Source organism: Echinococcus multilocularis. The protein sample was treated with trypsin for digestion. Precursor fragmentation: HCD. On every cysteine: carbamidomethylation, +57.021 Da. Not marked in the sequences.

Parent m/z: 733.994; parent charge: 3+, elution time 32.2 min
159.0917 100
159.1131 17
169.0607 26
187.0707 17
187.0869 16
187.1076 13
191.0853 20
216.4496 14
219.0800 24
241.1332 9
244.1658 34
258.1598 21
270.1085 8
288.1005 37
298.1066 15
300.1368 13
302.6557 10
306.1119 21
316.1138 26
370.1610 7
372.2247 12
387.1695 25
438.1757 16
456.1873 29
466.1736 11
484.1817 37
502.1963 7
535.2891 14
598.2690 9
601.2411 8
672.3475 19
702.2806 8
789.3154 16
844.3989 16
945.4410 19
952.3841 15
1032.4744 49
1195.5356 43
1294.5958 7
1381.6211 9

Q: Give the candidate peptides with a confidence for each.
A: EGEWVSMSVYSTGDHYGAPK (prob. 99%)

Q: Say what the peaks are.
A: 159.0917 -> imm(W), 159.1131 -> int VS-CO, 169.0607 -> b2-H2O, 187.0707 -> b2, 187.1076 -> int VS, 191.0853 -> int SM-CO, 219.0800 -> int SM, 244.1658 -> y2, 288.1005 -> int SMS-H2O, 298.1066 -> b3-H2O, 306.1119 -> int SMS, 316.1138 -> b3, 372.2247 -> y4, 484.1817 -> b4-H2O, 502.1963 -> b4, 535.2891 -> y5, 598.2690 -> y11++, 672.3475 -> y6, 844.3989 -> y8, 945.4410 -> y9, 1032.4744 -> y10, 1195.5356 -> y11, 1294.5958 -> y12, 1381.6211 -> y13

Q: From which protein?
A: Malate dehydrogenase, cytoplasmic (EmuJ_000417100, A0A068Y451), residues 263 to 282.

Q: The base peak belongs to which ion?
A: The ion observed at m/z 159.0917 is imm(W). It represents the immonium ion of tryptophan.